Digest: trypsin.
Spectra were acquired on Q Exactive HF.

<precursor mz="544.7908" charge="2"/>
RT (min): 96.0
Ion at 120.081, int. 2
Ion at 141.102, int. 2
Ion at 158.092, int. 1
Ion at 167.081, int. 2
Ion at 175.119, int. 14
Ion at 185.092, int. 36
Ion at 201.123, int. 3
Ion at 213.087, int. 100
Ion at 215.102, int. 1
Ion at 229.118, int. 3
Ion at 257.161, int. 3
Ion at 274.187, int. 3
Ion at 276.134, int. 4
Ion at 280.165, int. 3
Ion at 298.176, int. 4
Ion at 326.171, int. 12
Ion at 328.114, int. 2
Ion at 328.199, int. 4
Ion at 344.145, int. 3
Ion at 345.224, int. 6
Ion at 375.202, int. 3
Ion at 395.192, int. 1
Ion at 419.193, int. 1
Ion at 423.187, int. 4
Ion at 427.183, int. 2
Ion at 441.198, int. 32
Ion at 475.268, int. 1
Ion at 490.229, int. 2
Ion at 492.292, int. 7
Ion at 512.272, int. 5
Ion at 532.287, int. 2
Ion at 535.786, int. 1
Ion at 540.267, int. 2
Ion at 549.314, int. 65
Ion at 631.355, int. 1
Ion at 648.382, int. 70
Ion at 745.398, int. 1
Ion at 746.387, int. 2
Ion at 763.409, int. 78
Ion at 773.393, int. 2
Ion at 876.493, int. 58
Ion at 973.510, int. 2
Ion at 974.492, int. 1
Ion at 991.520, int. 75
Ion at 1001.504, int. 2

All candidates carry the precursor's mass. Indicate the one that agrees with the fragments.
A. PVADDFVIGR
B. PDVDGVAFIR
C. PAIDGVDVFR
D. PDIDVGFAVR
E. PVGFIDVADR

Result: D, PDIDVGFAVR. Matching b and y ions: 3 for A, 5 for B, 2 for C, 13 for D and 2 for E.

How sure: firm
Marked peaks: 120.08 (Imm-F), 158.09 (y1-NH3), 175.12 (y1), 185.09 (a2), 201.12 (int. DI-CO), 213.09 (b2), 215.10 (int. DV), 229.12 (int. DI), 257.16 (y2-NH3), 274.19 (y2), 276.13 (int. GFA), 298.18 (a3), 326.17 (b3), 328.20 (y3-NH3), 344.15 (int. DID), 345.22 (y3), 375.20 (int. VGFA), 419.19 (int. DVGF), 423.19 (b4-H2O), 441.20 (b4), 475.27 (y4-NH3), 492.29 (y4), 512.27 (a5), 532.29 (y5-NH3), 535.79 (precursor-H2O++), 540.27 (b5), 549.31 (y5), 631.36 (y6-NH3), 648.38 (y6), 745.40 (y7-H2O), 746.39 (y7-NH3), 763.41 (y7), 876.49 (y8), 973.51 (y9-H2O), 974.49 (y9-NH3), 991.52 (y9)